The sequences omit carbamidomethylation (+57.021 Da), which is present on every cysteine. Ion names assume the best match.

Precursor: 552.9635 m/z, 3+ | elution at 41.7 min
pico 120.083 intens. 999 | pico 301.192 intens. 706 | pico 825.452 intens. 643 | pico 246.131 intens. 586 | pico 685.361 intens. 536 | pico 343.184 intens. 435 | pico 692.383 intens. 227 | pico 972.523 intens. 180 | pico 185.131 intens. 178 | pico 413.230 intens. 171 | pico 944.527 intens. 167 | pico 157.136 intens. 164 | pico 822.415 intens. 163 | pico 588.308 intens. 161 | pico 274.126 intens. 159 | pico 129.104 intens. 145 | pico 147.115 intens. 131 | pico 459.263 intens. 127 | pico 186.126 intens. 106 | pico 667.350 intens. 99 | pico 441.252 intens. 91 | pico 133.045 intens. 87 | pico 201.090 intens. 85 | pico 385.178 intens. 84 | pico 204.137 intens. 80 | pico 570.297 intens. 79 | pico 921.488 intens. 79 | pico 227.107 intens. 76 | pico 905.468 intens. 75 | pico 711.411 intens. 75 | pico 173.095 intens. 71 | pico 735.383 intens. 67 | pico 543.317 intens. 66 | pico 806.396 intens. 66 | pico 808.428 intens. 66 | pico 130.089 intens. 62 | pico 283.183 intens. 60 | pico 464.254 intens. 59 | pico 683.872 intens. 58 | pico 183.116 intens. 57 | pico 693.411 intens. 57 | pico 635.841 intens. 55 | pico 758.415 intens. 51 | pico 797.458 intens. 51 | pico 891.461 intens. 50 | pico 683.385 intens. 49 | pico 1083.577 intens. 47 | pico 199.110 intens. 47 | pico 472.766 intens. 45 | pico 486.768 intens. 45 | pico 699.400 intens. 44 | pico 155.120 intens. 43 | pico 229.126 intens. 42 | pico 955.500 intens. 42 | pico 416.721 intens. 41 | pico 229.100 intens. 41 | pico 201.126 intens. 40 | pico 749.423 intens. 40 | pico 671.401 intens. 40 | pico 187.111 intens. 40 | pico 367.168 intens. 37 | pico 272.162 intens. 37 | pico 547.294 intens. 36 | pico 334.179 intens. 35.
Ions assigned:
ion	m/z
immonium F	120.083
y1-H2O	129.104
y1-NH3	130.089
a1	133.045
y1	147.115
y2-H2O	186.126
y2-NH3	187.111
internal-TP	199.110
y2	204.137
internal-PE	227.107
a2	246.131
b4^2	272.162
b2	274.126
y3-H2O	283.183
y3	301.192
y7-H2O^2	334.179
y7^2	343.184
internal-PEGT	385.178
b7^2	413.230
y8^2	416.721
y5-H2O	441.252
y5	459.263
b8^2	486.768
b4	543.317
precursor-NH3^3	547.294
y6-H2O	570.297
y6	588.308
y12^2	635.841
y7-H2O	667.350
y13-NH3^2	683.872
y7	685.361
y13^2	692.383
b6	711.411
a7	797.458
b7-NH3	808.428
b7	825.452
a8	944.527
b8-NH3	955.500
b8	972.523
Possible peptides:
1. CLIRPANFPEGTPGK (99%)
Calculated mass: 1655.8454 Da | Precursor error: +14.1 ppm | Bonds covered: 11 of 14 | Protein: 2'3' and 3'5' cyclic nucleotide monophosphates phosphodiesterase involved in biofilm formation (pdeB, A0A1D2KHD5) | Position in protein: 84-98 | Organism: Brochothrix thermosphacta

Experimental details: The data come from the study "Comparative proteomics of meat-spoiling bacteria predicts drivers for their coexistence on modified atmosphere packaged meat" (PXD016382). Experimental condition: material: bacterial cells; medium: meat simulation medium; time: exponential growth phase. The proteins were cleaved with trypsin. MS instrument: Q Exactive HF-X | fragmentation: HCD.